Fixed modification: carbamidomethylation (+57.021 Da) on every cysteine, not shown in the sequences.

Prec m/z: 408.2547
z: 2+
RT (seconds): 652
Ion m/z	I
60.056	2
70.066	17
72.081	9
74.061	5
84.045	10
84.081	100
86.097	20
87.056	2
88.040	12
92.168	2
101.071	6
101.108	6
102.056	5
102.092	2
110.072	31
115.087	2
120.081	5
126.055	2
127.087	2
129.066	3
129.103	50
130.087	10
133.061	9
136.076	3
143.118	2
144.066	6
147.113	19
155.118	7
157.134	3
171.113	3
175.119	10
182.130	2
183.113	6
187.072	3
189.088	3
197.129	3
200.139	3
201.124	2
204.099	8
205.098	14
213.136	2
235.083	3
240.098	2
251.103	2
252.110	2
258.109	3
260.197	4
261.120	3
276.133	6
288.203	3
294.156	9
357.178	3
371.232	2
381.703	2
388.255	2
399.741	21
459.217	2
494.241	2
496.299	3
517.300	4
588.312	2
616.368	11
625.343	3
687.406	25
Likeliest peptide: KAVEQLK (confidence 0.99)
Chemical formula: C36H66N10O11; Share of listed intensity explained: 60%; Backbone bonds with an ion: 6 of 6; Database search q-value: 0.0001; Protein match: Guanine nucleotide-binding protein G(I)/G(S)/G(O) subunit gamma-4 (Gng4, P50153)
Explained peaks:
72.081,immonium V
84.045,immonium E-H2O
84.081,immonium K-NH3
86.097,immonium L/I
101.071,immonium Q
101.108,a1
102.056,immonium E
129.103,y1-H2O
130.087,y1-NH3
147.113,y1
182.130,b2-H2O
183.113,b2-NH3
200.139,b2
260.197,y2
357.178,internal VEQ
371.232,y3-NH3
388.255,y3
399.741,parent-NH3 2+
517.300,y4
616.368,y5
687.406,y6

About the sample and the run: The analysed material came from Mus musculus. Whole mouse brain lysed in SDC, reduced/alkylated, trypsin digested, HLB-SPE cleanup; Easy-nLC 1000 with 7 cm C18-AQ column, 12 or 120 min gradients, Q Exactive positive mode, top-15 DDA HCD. Sample details: material: brain tryptic digest; dose: 100 ng peptide injected. enzyme=trypsin. Setup: Q Exactive, HCD.